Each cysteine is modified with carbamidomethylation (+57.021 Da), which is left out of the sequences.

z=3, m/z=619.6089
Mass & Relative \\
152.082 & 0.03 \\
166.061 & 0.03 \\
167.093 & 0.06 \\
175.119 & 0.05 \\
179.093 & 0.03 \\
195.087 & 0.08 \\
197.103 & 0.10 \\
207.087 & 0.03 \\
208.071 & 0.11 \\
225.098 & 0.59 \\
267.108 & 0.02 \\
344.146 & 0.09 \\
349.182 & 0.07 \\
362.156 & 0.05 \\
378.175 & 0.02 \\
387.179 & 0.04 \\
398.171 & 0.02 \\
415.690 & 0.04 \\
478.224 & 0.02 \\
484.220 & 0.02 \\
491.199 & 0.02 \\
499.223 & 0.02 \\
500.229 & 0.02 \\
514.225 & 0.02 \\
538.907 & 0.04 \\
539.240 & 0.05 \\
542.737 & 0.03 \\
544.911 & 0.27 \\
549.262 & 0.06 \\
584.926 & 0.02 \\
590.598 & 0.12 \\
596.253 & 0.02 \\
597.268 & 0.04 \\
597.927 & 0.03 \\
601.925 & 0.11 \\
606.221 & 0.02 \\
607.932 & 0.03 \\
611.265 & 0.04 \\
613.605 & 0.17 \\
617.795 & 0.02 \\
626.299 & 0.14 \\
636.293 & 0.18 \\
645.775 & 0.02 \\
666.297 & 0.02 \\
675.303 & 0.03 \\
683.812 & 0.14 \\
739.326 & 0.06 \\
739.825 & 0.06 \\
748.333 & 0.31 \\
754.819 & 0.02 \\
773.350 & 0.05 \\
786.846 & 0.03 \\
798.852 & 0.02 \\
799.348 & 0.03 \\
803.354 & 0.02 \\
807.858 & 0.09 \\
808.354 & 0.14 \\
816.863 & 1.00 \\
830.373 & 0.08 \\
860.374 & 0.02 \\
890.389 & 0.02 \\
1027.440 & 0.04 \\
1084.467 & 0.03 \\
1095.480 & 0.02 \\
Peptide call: SHHEDRAGHGHSAESSR
Confidence: confident
Other candidates: none
Mods: none
Elemental formula: C72H109N31O28
Calculated mass: 1855.8058 Da
Error: -0.5 ppm
Share of listed intensity explained: 87%
Bond coverage: 14 of 16
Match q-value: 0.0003
Source protein: Filaggrin (FLG, P20930)
Matched peaks: y15^2+ (816.86), b2 (225.10), y14^2+ (748.33), y15^3+ (544.91), y6 (636.29), parent-H2O^3+ (613.61), y12^2+ (626.30), y15-NH3^2+ (808.35), y13^2+ (683.81), y16^3+ (590.60), a2 (197.10), b3-H2O (344.15), y15-H2O^2+ (807.86), int(GH) (195.09), y8 (830.37), y3 (349.18), y14-NH3^2+ (739.83), y5 (549.26), int(GH-CO) (167.09), y14-H2O^2+ (739.33), y11-H2O^2+ (539.24), y7 (773.35), b3 (362.16), y1 (175.12), y7^2+ (387.18), y8^2+ (415.69), b11^2+ (611.27), b9 (1027.44), b10 (1084.47), b2-H2O (207.09), b10^2+ (542.74), y13-NH3^2+ (675.30), y9^2+ (484.22), b8 (890.39), b5 (606.22), y11 (1095.48), b14^2+ (754.82), y14^3+ (499.22), y4 (478.22), b12-H2O^2+ (645.78), b9^2+ (514.23), int(HE) (267.11), b4 (491.20), y7-H2O^2+ (378.18)

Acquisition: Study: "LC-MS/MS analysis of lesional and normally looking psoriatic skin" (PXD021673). The sample derives from Homo sapiens. Experimental condition: material: healthy skin; clinical group: healthy volunteer. Proteins were subjected to digestion with trypsin. Acquisition: HCD on Q Exactive.